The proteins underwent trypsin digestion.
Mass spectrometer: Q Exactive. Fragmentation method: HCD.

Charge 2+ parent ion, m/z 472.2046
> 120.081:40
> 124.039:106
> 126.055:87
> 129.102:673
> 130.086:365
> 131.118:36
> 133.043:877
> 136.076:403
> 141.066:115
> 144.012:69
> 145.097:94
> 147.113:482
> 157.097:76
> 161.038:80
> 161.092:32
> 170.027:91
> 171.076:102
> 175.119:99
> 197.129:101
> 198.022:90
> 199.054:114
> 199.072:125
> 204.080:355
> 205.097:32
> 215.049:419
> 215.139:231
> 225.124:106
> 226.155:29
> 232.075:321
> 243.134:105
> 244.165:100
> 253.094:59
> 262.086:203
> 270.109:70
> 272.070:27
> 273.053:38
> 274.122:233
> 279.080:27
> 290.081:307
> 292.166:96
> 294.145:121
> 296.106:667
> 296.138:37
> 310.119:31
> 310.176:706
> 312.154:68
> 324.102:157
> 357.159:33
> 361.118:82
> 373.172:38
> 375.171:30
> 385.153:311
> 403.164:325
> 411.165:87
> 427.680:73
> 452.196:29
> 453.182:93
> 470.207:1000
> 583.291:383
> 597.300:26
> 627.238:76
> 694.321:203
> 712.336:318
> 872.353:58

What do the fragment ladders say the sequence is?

Charge 2+ and m/z 472.2046 put the neutral mass of the precursor at 942.395 Da.

Reading from the C-terminal end, the y series starts at water plus a proton (19.018):
y1 147.113: +128.095 = K
y2 310.176: +163.063 = Y
y3 470.207: +160.031 = C(+57.02)
y4 583.291: +113.084 = L/I
y5 712.336: +129.045 = E
MH+ - last y ion: 231.07 = perhaps A + C(+57.02) (order unknown)

Series: b; read from: N-terminus; start: a proton (1.007):
b2 232.075: +231.068 = perhaps A + C(+57.02) (order unknown)
b3 361.118: +129.043 = E

Sequence with mass gaps: [gap 231.068]ELC[Carbamidomethyl]YK. Mass does not tell L from I, so L stands for either.

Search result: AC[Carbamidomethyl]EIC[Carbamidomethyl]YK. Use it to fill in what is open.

AC[Carbamidomethyl] accounts for the 231.068 gap (calc. 231.068).
Its calculated mass is 942.394 Da, and the precursor gives 942.395.

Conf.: confident
Annotated peaks:
129.10 y1-18
130.09 y1-17
133.04 immonium C(cam)
136.08 immonium Y
147.11 y1
204.08 a2
215.14 int EI-28
225.12 int EI-18
232.08 b2
243.13 int EI
262.09 int C[Carbamidomethyl]E-28
272.07 int C[Carbamidomethyl]E-18
274.12 int IC[Carbamidomethyl]
290.08 int C[Carbamidomethyl]E
292.17 y2-18
296.11 int C[Carbamidomethyl]Y-28
310.18 y2
324.10 int C[Carbamidomethyl]Y
361.12 b3
385.15 int C[Carbamidomethyl]EI-18
403.16 int C[Carbamidomethyl]EI
427.68 y6-18^2
452.20 y3-18
453.18 y3-17
470.21 y3
583.29 y4
694.32 y5-18
712.34 y5